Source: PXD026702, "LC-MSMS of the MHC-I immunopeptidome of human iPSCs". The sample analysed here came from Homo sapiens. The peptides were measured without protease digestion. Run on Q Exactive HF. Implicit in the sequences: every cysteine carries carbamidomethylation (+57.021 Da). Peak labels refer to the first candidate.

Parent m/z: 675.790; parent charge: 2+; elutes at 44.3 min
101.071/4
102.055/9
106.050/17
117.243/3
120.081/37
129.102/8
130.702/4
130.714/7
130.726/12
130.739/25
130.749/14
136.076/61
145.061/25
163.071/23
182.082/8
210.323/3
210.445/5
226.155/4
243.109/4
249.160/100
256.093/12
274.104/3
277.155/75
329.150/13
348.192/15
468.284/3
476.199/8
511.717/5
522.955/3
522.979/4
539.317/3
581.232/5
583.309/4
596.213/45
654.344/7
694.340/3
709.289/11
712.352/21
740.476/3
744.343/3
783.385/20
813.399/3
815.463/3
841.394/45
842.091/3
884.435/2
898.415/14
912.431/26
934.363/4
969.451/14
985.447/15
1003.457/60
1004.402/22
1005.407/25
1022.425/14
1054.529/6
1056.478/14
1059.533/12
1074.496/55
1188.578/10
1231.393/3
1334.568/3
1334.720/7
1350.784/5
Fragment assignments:
ion	m/z
imm Y	136.076
y7	841.394
imm F	120.081
b9-NH3	1005.407
b9	1022.425
y2	329.150
b6	709.289
imm E	102.055
b8++	476.199
y1	182.082
b5	581.232
b9++	511.717
a1	101.071
b8-NH3	934.363
Match: QHDEAQQNAFY
Reliability: 0.99
Lower-ranked matches: none found
Formula: C58H79N17O21
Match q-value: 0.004
Precursor neutral mass: 1349.565 Da